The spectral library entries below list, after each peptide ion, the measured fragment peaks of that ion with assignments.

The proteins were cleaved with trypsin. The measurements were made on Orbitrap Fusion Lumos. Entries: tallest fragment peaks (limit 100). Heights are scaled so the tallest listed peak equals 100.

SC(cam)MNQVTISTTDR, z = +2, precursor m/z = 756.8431
101.071 = 2 imm Q
104.053 = 11 imm M
105.066 = 18
129.102 = 1
131.081 = 3
133.043 = 2 imm C(cam)
147.113 = 1
157.061 = 1
158.092 = 1 y(1)-NH3
175.119 = 23 y(1)
196.006 = 1
200.139 = 1 QV-CO internal
201.069 = 1
213.033 = 10
216.080 = 3
218.095 = 1 MN-CO internal
218.150 = 2
220.075 = 10 a(2)
226.082 = 1
228.134 = 2 QV internal
229.065 = 1
243.108 = 6 NQ internal
246.090 = 4 MN internal
248.070 = 49 b(2)
263.117 = 2
273.119 = 2 y(2)-NH3
288.100 = 9
289.187 = 2
290.146 = 3 y(2)
292.077 = 2 C(cam)M internal
300.129 = 1
301.187 = 12
302.116 = 2
342.177 = 3 NQV internal
356.164 = 2
357.121 = 3
361.102 = 2 b(3)-H2O
374.148 = 8 MNQ internal
379.110 = 9 b(3)
391.195 = 5 y(3)
406.120 = 2 C(cam)MN internal
408.188 = 1
415.228 = 1
428.191 = 2
448.130 = 2
465.158 = 1 a(4)
469.248 = 5
472.250 = 2
473.220 = 2 MNQV internal
475.140 = 1 b(4)-H2O
475.214 = 1 y(4)-NH3
476.128 = 2 b(4)-NH3
492.241 = 10 y(4)
493.153 = 9 b(4)
510.178 = 4
534.180 = 1 C(cam)MNQ internal
535.249 = 2
540.285 = 3
562.249 = 3 y(5)-NH3
579.272 = 45 y(5)
583.281 = 2
586.173 = 2
587.163 = 1
603.200 = 2 b(5)-H2O
604.185 = 8 b(5)-NH3
621.212 = 10 b(5)
658.227 = 2
674.351 = 1 y(6)-H2O
675.245 = 2
676.261 = 1
686.229 = 2
692.357 = 25 y(6)
703.252 = 3 b(6)-NH3
720.278 = 2 b(6)
739.370 = 2
749.379 = 5
775.394 = 6 y(7)-H2O
786.294 = 2
793.404 = 100 y(7)
848.439 = 2
874.458 = 4 y(8)-H2O
892.472 = 59 y(8)
902.460 = 2
985.489 = 1
1002.520 = 4 y(9)-H2O
1003.507 = 9 y(9)-NH3
1020.530 = 25 y(9)
1090.551 = 1
1099.534 = 6
1117.543 = 9 y(10)-NH3
1134.573 = 38 y(10)
1145.539 = 1
1248.588 = 7 y(11)-NH3
1265.611 = 26 y(11)
1276.582 = 1
1436.615 = 2
Reliability: 99%

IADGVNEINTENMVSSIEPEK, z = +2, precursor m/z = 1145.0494
100.260 = 3
122.071 = 4
123.279 = 4
125.922 = 4
129.101 = 14 y(1)-H2O
130.086 = 8 y(1)-NH3
147.112 = 22 y(1)
159.091 = 6
159.642 = 4
167.092 = 16
169.097 = 5
169.484 = 4
178.213 = 15
185.128 = 14 b(2)
199.107 = 9
211.180 = 5
214.734 = 5
226.081 = 6
226.118 = 5
227.102 = 14
228.098 = 11
231.095 = 8
239.174 = 7
240.133 = 6
244.092 = 28 ADG internal
244.129 = 7
246.089 = 5
258.143 = 9 y(2)-H2O
260.196 = 13
271.138 = 7 GVN internal
272.123 = 12 DGV internal
276.154 = 8 y(2)
297.155 = 6
300.158 = 8 b(3)
300.473 = 5
315.164 = 14
339.165 = 7 b(4)-H2O
343.158 = 23 VNE internal
345.147 = 5
355.198 = 8 y(3)-H2O
357.136 = 64
357.178 = 24 b(4)
373.208 = 100 y(3)
389.238 = 7
399.167 = 12
411.225 = 6
417.178 = 9
426.198 = 7
428.249 = 15
452.213 = 10
453.198 = 11
470.222 = 89
484.240 = 35 y(4)-H2O
490.286 = 35
502.251 = 17 y(4)
515.209 = 12
524.247 = 12
525.262 = 7
553.269 = 6 b(6)-NH3
573.193 = 6
586.245 = 7
615.334 = 7 y(5)
628.302 = 13
637.331 = 9
654.309 = 7
656.303 = 44
676.368 = 37
682.307 = 14 b(7)-NH3
689.290 = 7
699.329 = 11 b(7)
702.367 = 29 y(6)
713.310 = 6
739.339 = 22 y(13)++
757.354 = 20
789.399 = 50 y(7)
842.357 = 8
866.322 = 6
868.383 = 21
886.394 = 16
888.462 = 9 y(8)
1019.506 = 7 y(9)
1115.565 = 18
1127.568 = 8
1133.528 = 16 y(10)
1208.514 = 9
1363.626 = 9 y(12)
1364.678 = 10
1477.690 = 15 y(13)
1478.663 = 16
1591.779 = 7
1869.736 = 6
Reliability: 99%

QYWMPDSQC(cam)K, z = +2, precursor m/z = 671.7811
101.071 = 3 a(1)
104.053 = 4 imm M
110.071 = 3
120.080 = 1
129.065 = 1
129.102 = 5 y(1)-H2O
130.065 = 1
130.086 = 3 y(1)-NH3
133.042 = 3 imm C(cam)
136.075 = 6 imm Y
147.112 = 4 y(1)
149.070 = 1
158.100 = 1
159.091 = 39 imm W
175.118 = 3
187.086 = 10
197.128 = 1
202.086 = 3
203.121 = 2
213.086 = 4 PD internal
216.098 = 2 SQ internal
218.100 = 1
219.113 = 3
246.123 = 14
247.107 = 17
247.132 = 1
264.134 = 27 a(2)
272.171 = 34
274.117 = 17 b(2)-H2O
290.131 = 2
292.129 = 11 b(2)
298.135 = 2
300.118 = 2 PDS internal
307.143 = 16 y(2)
317.146 = 2
350.150 = 2 YW internal
355.141 = 1
376.125 = 1 SQC(cam) internal
382.168 = 1
389.149 = 1
400.180 = 1
410.168 = 3
416.208 = 1
417.191 = 2 y(3)-H2O
418.174 = 4 y(3)-NH3
428.176 = 6 PDSQ internal
433.187 = 5
435.202 = 3 y(3)
443.174 = 2
445.203 = 2
460.196 = 9 b(3)-H2O
461.181 = 17 b(3)-NH3
478.206 = 14 b(3)
487.195 = 1
497.196 = 1
504.219 = 2 y(4)-H2O
505.207 = 2 y(4)-NH3
522.233 = 26 y(4)
560.214 = 2
563.242 = 2
570.197 = 1
588.205 = 5 PDSQC(cam) internal
591.236 = 8 b(4)-H2O
606.219 = 2
609.244 = 1 b(4)
637.260 = 6 y(5)
643.301 = 1
645.333 = 1
715.302 = 2
716.302 = 5 y(6)-H2O
717.288 = 4 y(6)-NH3
734.312 = 100 y(6)
847.338 = 1 y(7)-H2O
848.336 = 2
849.395 = 1
855.435 = 1
865.352 = 24 y(7)
906.420 = 2
1018.407 = 1 b(8)-H2O
1034.424 = 1
1051.430 = 18 y(8)
1066.445 = 1
1214.525 = 1
1324.535 = 10
Reliability: 99%

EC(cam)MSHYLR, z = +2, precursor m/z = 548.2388
102.055 = 1 a(1)
104.053 = 2 imm M
110.071 = 2 imm H
117.066 = 2
120.081 = 1
129.066 = 5
143.118 = 4
145.061 = 15
147.076 = 2
158.092 = 1 y(1)-NH3
171.076 = 10
171.112 = 2
173.128 = 2
175.119 = 8 y(1)
183.112 = 1
201.123 = 3
216.098 = 44
221.128 = 3
228.133 = 1
232.140 = 2
244.074 = 2
249.123 = 2
270.143 = 2
272.070 = 5 b(2)-H2O
272.123 = 2
287.171 = 10
288.203 = 3 y(2)
290.079 = 5 b(2)
299.134 = 3
306.159 = 2
315.166 = 5
317.144 = 4
329.181 = 1
343.170 = 1
360.200 = 2
388.218 = 1
398.203 = 3
416.214 = 3
446.203 = 2
447.230 = 8
451.266 = 8 y(3)
517.228 = 1
534.262 = 30
588.325 = 10 y(4)
599.204 = 1
627.202 = 2 b(5)-H2O
638.309 = 1
658.334 = 1 y(5)-NH3
663.314 = 3
675.356 = 17 y(5)
681.330 = 47
738.352 = 4
752.351 = 1
764.362 = 1
764.368 = 3
765.356 = 3
782.378 = 100
806.397 = 15 y(6)
863.435 = 4
881.446 = 16
934.471 = 1
952.485 = 2
966.426 = 5 y(7)
1059.457 = 2
1077.453 = 14
Reliability: 99%

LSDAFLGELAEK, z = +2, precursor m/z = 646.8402
110.071 = 2
120.081 = 20 imm F
125.107 = 5
129.102 = 9 y(1)-H2O
130.086 = 4 y(1)-NH3
136.076 = 3
141.066 = 3
147.112 = 11 y(1)
155.117 = 6
159.076 = 6 DA-CO internal
173.128 = 39 a(2)
175.070 = 2 SD-CO internal
175.119 = 2
177.102 = 3
183.112 = 8 b(2)-H2O
185.128 = 4 LA internal
187.071 = 8 DA internal
188.143 = 2
191.117 = 7 AF-CO internal
201.087 = 4 AE internal
201.123 = 32 b(2)
203.066 = 6 SD internal
205.097 = 2
219.113 = 8 AF internal
226.155 = 2
227.137 = 2
233.163 = 7 FL-CO internal
240.134 = 4
248.160 = 2
256.093 = 4 SDA-H2O internal
258.145 = 12 y(2)-H2O
261.160 = 7 FL internal
274.103 = 30 SDA internal
276.155 = 16 y(2)
298.139 = 34 b(3)-H2O
300.155 = 26 LGE internal
303.167 = 4
314.173 = 3 ELA internal
316.150 = 49 b(3)
332.196 = 5 AFL internal
334.139 = 16 DAF internal
342.167 = 4
347.192 = 35 y(3)
359.193 = 12 a(4)
369.177 = 4 b(4)-H2O
371.192 = 13 GELA internal
375.167 = 5
387.189 = 18 b(4)
393.175 = 8
403.161 = 7
413.240 = 5 LGEL internal
421.171 = 16 SDAF internal
431.156 = 3
447.225 = 11 DAFL internal
455.249 = 3
460.276 = 31 y(4)
473.242 = 3
484.274 = 4
488.252 = 3
489.233 = 8
500.234 = 6
506.259 = 10 a(5)
516.246 = 9 b(5)-H2O
518.263 = 5
531.259 = 2
532.315 = 2
534.256 = 13 b(5)
560.308 = 3
571.302 = 3 y(5)-H2O
585.325 = 2
586.324 = 3
589.316 = 12 y(5)
602.319 = 3
603.343 = 3
613.322 = 5
628.330 = 2 y(6)-H2O
629.326 = 3 b(6)-H2O
631.345 = 8
633.285 = 6
720.318 = 3
741.412 = 3 y(7)-H2O
746.372 = 4
759.423 = 100 y(7)
761.391 = 2
799.394 = 2
815.394 = 2 b(8)-H2O
817.411 = 3
833.405 = 2 b(8)
876.431 = 2
888.481 = 2 y(8)-H2O
904.440 = 2
906.491 = 81 y(8)
977.527 = 38 y(9)
989.512 = 2
1074.543 = 3 y(10)-H2O
1092.555 = 63 y(10)
1161.558 = 3
1162.580 = 3
1179.587 = 54 y(11)
1189.571 = 5
Reliability: 99%